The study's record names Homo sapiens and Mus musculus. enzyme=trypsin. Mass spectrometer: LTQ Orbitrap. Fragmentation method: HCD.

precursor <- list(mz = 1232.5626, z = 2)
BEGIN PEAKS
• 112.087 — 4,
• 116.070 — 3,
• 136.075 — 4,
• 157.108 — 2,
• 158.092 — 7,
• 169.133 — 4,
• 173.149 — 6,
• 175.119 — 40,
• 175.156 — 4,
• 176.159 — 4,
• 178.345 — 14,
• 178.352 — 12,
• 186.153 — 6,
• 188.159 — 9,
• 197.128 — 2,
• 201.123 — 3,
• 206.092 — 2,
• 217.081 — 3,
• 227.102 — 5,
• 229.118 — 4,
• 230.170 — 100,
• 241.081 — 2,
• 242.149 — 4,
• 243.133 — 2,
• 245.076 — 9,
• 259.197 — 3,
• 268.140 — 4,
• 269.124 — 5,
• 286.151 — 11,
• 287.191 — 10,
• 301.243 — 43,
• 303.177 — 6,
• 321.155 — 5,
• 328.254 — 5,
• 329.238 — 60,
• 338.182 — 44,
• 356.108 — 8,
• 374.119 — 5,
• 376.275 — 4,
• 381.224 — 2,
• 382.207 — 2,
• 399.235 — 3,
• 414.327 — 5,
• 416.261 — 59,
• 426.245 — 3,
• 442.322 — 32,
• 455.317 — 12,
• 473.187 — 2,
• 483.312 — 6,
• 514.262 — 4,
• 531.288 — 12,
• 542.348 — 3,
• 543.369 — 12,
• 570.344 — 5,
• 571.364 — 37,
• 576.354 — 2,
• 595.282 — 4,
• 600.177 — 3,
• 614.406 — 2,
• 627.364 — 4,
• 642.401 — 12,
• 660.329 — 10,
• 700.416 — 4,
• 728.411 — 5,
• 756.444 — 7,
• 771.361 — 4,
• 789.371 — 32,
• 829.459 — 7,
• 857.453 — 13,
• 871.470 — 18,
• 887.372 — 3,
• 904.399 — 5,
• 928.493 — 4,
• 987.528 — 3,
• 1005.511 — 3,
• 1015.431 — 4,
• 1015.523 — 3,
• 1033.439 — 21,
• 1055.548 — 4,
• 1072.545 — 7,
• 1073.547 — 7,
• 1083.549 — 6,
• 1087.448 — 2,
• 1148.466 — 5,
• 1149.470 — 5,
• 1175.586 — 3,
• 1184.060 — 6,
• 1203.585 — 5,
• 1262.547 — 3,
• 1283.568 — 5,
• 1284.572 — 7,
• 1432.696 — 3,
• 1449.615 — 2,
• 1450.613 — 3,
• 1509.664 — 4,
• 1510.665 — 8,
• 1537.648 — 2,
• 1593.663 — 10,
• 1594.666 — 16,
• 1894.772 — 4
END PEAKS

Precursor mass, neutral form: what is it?
2463.111 Da, obtained as 2 × (m/z − 1.00728).

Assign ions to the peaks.
y1 +R 175.119
y2 +Q 303.177
y3 +L 416.261
y4 +D 531.288
y5 +E 660.329
y6 +E 789.371
y7 +D 904.399
y8 +E 1033.439
y9 +D 1148.466
y12 +GML 1449.615
y14 +GS 1593.663
b1 +[TMT6plex]-V 329.238
b2 +L 442.322
b3 +E 571.364
b4 +A 642.401
b5 +N 756.444
b6 +D 871.470
b7 +G 928.493
b8 +S 1015.523
b9 +G 1072.545
b10 +M 1203.585
y1-18 157.108
y1-17 158.092
y2-17 286.151
y3-17 399.235
y4-17 514.262
y6-18 771.361
y7-17 887.372
y8-18 1015.431
a1 301.243
a2 414.327
a3 543.369
a4 614.406
a8 987.528
a10 1175.586
internal LD-28 201.123
internal DE-28 217.081
internal LD 229.118
internal LQ 242.149
internal LE 243.133
internal DE 245.076
internal EDE-18 356.108
internal EDE 374.119
internal LDED 473.187
immonium R-17 112.087
whole tag 230.170
b9 M+1 1073.547
y9 M+1 1149.470
y12 M+1 1450.613
y14 M+1 1594.666

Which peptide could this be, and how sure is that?
[TMT6plex]-VLEANDGSGMLDEDEEDLQR
Reliability: confident

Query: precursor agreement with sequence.
By calculation the m/z is 1232.5710, which means an error of -6.8 ppm.

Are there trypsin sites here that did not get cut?
No.